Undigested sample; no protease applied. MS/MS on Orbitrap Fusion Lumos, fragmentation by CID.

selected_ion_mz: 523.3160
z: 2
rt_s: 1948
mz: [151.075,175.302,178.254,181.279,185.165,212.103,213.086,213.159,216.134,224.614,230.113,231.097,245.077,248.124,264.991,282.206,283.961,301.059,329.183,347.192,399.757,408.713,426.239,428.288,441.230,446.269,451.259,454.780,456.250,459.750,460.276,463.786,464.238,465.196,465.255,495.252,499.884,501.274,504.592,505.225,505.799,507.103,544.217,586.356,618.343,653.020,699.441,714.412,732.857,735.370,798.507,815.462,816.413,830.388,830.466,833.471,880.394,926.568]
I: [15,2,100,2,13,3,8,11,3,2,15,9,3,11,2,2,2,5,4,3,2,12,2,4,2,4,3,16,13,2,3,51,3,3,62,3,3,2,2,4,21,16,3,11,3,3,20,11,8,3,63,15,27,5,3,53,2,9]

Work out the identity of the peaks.
y2 +QT 248.12, y3 +V 347.19, y4 +L 460.28, y6 +GT 618.34, y8 +SK 833.47, b2 +LV 213.16, b4 +SK 428.29, b6 +GT 586.36, b7 +L 699.44, b8 +V 798.51, b8^2 399.76, b9 +Q 926.57, b9^2 463.79, y2-H2O 230.11, y2-NH3 231.10, y3-H2O 329.18, y8-H2O 815.46, b9-H2O^2 454.78, a2 185.17, int. SK 216.13

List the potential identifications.
  LVSKGTLVQT (confidence 0.99)

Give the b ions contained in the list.
b2, b4, b6, b7, b8 and b9.

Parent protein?
Histone H1.4 (H1-4, P10412), residues 87 to 96 (shared; other genes: 4).

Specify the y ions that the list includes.
y2, y3, y4, y6 and y8.